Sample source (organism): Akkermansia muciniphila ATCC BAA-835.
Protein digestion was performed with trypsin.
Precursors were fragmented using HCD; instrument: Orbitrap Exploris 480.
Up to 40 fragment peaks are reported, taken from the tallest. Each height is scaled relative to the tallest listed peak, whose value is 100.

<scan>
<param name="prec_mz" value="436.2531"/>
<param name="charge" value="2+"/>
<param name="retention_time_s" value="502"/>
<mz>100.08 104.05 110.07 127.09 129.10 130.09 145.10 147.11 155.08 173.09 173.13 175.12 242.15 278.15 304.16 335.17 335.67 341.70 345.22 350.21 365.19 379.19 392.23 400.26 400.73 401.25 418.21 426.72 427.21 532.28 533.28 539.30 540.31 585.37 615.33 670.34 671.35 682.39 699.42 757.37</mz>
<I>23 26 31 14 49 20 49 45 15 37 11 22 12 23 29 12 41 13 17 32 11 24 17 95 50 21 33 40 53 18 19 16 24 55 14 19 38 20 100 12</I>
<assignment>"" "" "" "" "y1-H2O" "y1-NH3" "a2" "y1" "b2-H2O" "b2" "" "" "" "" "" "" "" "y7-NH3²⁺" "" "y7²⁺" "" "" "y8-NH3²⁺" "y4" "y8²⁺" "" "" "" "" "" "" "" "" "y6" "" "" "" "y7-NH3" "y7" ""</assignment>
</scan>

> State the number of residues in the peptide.
Residue count: 9.

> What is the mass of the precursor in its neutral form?
870.492 Da = 2 × (m/z − 1.00728).

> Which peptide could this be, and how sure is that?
{"ATNGKPGVK": "very high"}

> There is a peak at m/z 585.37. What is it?
For m/z 585.37, the assignment is y6: the last 6 residues (GKPGVK), charge 1+.